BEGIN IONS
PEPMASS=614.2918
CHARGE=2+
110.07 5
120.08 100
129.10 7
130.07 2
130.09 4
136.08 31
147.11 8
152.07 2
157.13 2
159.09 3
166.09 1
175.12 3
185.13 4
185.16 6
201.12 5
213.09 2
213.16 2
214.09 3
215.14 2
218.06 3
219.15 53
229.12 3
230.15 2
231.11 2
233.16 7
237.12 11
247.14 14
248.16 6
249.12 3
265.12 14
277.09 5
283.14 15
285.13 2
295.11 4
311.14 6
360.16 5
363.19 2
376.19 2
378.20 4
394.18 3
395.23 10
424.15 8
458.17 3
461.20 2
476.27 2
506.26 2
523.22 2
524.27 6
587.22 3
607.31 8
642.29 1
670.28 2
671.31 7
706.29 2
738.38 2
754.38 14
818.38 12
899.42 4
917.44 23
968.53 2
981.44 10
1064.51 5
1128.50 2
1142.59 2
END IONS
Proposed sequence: VFYFM[Oxidation]EFTK
Confidence: secure, 99%
Elemental formula: C61H82N10O15S
Theoretical neutral mass: 1226.5682 Da
Backbone bonds with an ion: 8 of 8
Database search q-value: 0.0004
Measured neutral mass: 1226.569 Da
Stretches of unproven order: none
Fragment ions:
ion	m/z
Imm-F	120.08
a2	219.15
Imm-Y	136.08
y7-CH4SO	917.44
int. FY-CO	283.14
y6-CH4SO	754.38
b2	247.14
y6	818.38
y7	981.44
y3	395.23
y5-CH4SO	607.31
y1	147.11
int. FM[Oxidation]E	424.15
y5	671.31
y1-H2O	129.10
int. FY	311.14
y4	524.27
y2	248.16
int. M[Oxidation]E	277.09
y8-CH4SO	1064.51
y1-NH3	130.09
int. FM[Oxidation]	295.11
y3-NH3	378.20
int. FT	249.12
int. YFM[Oxidation]E	587.22
int. FT-H2O	231.11
y4-H2O	506.26
y2-H2O	230.15
y8	1128.50

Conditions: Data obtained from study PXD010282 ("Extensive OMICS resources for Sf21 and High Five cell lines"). The study covers Spodoptera frugiperda and Trichoplusia ni. Conditions of this sample: strain: Sf21; material: cells; extract: tryptic peptides, high pH reversed-phase prefractionated; method: MaxQuant Andromeda peak list, HCD FTMS. The digest was prepared with trypsin. These are deconvoluted peaks, so an ion of higher charge, the precursor included, can appear at its 1+ m/z.